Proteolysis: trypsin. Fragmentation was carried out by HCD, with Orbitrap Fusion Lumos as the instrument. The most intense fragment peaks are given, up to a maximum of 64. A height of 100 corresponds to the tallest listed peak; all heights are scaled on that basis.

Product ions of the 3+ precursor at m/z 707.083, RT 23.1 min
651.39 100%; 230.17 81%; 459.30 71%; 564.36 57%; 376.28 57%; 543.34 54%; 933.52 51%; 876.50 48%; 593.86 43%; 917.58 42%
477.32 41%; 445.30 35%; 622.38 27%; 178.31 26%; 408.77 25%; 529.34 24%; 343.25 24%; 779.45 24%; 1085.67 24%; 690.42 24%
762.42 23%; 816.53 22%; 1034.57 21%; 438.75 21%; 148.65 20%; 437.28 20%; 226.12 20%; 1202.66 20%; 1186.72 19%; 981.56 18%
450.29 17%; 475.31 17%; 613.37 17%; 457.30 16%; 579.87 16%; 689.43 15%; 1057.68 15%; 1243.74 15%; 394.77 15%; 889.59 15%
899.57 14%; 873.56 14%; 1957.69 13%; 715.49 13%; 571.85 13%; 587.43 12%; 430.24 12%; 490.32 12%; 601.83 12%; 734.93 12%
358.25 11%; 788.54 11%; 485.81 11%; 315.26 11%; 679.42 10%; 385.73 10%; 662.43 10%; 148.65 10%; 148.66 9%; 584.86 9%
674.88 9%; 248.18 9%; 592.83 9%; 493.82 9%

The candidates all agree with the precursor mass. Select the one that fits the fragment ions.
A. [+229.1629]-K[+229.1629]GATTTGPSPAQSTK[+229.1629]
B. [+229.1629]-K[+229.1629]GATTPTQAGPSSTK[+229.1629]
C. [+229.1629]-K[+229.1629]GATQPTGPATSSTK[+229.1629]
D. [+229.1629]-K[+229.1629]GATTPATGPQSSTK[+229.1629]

(D)
Matched b and y fragment ions: 12 for A, 18 for B, 11 for C and 25 for D.

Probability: 99%
Peaks accounted for:
226.12,int(PQ)
230.17,intact tag
358.25,b3++
376.28,y1
408.77,b4++
430.24,y6-NH3++
438.75,y6++
450.29,b5-H2O++
459.30,b5++
477.32,y2
543.34,b7++
564.36,y3
584.86,b8-H2O++
587.43,b1
592.83,y10-H2O++
593.86,b8++
601.83,y10++
613.37,b9-H2O++
622.38,b9++
651.39,y4
715.49,b3
734.93,b11++
762.42,y5-NH3
779.45,y5
788.54,a4
816.53,b4
876.50,y6
889.59,a5
899.57,b5-H2O
917.58,b5
933.52,y7
1034.57,y8
1057.68,a7
1085.67,b7
1186.72,b8
1202.66,y10
1243.74,b9